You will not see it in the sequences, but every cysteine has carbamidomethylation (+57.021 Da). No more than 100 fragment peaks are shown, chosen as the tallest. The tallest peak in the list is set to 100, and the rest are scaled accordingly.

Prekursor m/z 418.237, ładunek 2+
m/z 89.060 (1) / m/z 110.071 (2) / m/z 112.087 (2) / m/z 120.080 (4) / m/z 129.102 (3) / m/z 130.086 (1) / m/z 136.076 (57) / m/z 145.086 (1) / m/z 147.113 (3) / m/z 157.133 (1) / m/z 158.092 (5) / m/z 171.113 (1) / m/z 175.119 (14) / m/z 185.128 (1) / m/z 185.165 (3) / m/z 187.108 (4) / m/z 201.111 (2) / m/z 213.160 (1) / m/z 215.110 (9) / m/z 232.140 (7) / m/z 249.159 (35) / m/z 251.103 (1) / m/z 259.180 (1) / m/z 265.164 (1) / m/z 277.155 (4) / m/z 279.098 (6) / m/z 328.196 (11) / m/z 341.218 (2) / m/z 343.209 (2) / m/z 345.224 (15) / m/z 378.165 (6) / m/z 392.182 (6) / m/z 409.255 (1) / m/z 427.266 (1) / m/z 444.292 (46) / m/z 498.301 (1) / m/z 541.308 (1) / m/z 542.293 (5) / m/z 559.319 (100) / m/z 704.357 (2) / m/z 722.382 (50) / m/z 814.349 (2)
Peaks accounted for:
175.119 y1
232.140 y2
345.224 y3
444.292 y4
559.319 y5
722.382 y6
277.155 b2
392.182 b3
158.092 y1-NH3
328.196 y3-NH3
427.266 y4-NH3
541.308 y5-H2O
542.293 y5-NH3
249.159 a2
171.113 int. IG
185.165 int. VI-CO
213.160 int. VI
251.103 int. YD-CO
279.098 int. YD
378.165 int. YDV
112.087 immonium R-NH3
136.076 immonium Y
ID: LYDVIGR, probability 0.99
Elemental formula: C38H62N10O11 | Calculated monoisotopic mass: 834.4600 Da | Intensity explained: 90% | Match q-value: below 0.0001 | Source protein: Uncharacterized protein (g.31530, A0A1B6GWY4) | Protein positions: 333-339 | Order taken from the database: none

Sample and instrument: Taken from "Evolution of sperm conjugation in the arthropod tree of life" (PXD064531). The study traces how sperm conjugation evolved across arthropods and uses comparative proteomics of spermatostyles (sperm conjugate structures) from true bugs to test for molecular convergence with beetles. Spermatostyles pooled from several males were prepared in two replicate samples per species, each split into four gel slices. Recorded for this sample: organism: Cuerna striata; material: spermatostyles (pooled from several males); extract: SDS-PAGE gel slice, in-gel tryptic digest; fraction: gel slice 3. Digest: trypsin. The data come from Orbitrap Fusion Lumos.